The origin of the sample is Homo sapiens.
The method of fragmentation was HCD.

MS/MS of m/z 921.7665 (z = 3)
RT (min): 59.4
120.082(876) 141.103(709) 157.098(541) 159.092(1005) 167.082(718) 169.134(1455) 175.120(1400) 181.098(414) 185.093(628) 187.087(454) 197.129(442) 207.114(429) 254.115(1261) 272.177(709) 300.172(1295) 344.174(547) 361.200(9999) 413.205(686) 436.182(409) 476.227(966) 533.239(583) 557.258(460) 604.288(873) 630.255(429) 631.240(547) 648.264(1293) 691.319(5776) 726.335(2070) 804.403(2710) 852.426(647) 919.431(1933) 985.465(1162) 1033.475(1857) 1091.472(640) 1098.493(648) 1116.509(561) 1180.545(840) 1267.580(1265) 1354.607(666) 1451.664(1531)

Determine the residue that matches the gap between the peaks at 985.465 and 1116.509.
Measured gap 131.044 versus residue mass 131.040: a match to methionine (M).

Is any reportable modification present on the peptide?
Nope.

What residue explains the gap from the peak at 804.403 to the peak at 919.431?
With a residue mass of 115.027, aspartate (D) matches the gap of 115.028.

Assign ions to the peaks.
120.082 = Imm-F; 157.098 = internal-PS-CO; 159.092 = Imm-W; 167.082 = internal-PS-H2O; 169.134 = internal-PV-CO; 175.120 = y1; 185.093 = internal-PS; 197.129 = internal-PV; 272.177 = a2; 300.172 = b2; 344.174 = y2-NH3; 361.200 = y2; 413.205 = internal-PTVD; 436.182 = internal-SSFN; 476.227 = y3; 533.239 = internal-PSSFN; 604.288 = y4; 648.264 = internal-PSSFND; 691.319 = y5; 726.335 = y12(2+); 804.403 = y6; 852.426 = b8-H2O; 919.431 = y7; 985.465 = b9; 1033.475 = y8; 1098.493 = b10-H2O; 1116.509 = b10; 1180.545 = y9; 1267.580 = y10; 1354.607 = y11; 1451.664 = y12

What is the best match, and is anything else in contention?
1. LWESGPTVDMPVPSSFNDISQDWR (firm, 99%)

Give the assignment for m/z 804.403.
m/z: 804.403 | Ion: y6 | Description: the last 6 residues (ISQDWR), charge 1+

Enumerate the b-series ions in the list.
b2, b9 and b10.